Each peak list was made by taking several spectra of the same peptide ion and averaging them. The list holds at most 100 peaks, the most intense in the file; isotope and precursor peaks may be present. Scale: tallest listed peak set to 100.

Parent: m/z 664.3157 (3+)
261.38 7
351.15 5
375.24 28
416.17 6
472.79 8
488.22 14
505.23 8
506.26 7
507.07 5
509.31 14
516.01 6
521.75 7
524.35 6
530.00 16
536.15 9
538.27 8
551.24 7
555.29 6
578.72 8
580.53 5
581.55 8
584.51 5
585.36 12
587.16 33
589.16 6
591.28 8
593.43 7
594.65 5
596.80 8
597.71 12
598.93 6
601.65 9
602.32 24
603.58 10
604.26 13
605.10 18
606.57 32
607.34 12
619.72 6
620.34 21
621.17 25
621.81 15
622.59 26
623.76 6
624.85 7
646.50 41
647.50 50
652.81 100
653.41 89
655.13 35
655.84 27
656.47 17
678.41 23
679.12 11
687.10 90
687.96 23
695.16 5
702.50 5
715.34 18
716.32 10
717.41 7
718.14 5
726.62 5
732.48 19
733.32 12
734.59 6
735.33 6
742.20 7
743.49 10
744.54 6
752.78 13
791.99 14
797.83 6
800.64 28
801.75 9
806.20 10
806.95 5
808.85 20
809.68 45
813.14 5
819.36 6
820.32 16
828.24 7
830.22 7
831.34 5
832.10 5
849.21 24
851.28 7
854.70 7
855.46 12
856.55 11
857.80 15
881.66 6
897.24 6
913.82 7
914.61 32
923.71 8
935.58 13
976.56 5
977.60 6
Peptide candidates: {"NYNNILSNNNNNNINNK": 0.99}
Elemental formula: C80H127N29O31 | Calculated monoisotopic mass: 1989.9253 Da | Explained intensity: 23% | Backbone bonds with an ion: 8 of 16 | Order taken from the database: N1-N3, N4-I5, N13-I14, N15-K17
Annotation: 375.24 = y3; 602.32 = y5; 472.79 = y8++; 530.00 = y9++; 587.16 = y10++; 687.10 = y12++; 800.64 = y14++; 732.48 = b6; 819.36 = b7; 808.85 = b14++; 585.36 = y5-NH3; 715.34 = b6-NH3; 488.22 = y4 or b4-H2O; 743.49 = y13++ or b13-H2O++; 733.32 = b6 iso1

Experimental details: The sample was obtained from Plasmodium falciparum. Which fragmentation method? CID. Fragment masses are of low resolution, good to about 0.5 m/z.